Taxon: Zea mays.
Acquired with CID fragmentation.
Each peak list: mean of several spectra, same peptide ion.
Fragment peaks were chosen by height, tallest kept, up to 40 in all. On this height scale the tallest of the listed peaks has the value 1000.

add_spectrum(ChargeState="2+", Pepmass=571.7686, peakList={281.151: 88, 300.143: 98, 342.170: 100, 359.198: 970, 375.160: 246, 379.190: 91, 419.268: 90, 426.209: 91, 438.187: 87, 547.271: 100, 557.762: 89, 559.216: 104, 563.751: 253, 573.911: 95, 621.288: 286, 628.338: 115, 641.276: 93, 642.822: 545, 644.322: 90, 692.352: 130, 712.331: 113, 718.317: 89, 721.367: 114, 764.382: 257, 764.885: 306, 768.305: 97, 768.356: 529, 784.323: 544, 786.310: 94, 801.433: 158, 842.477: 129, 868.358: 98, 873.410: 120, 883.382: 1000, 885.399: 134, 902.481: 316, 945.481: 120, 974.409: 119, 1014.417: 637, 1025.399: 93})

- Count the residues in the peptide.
  A total of 9 residues.

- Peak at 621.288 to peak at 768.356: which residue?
  With a residue mass of 147.068, phenylalanine (F) matches the gap of 147.068.

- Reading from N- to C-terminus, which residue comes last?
  That is arginine (R).

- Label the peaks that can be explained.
  y3 +PSR 359.198, y5 +FD 621.288, y6 +F 768.356, y7 +D 883.382, y8 +M 1014.417, b3 +KMD 375.160, b6 +FFD 784.323, y3-NH3 342.170

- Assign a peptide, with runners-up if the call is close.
  KMDFFDPSR
Conf.: 0.99

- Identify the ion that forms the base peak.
  The identity of the m/z 883.382 peak is y7: the last 7 residues (DFFDPSR), charge 1+.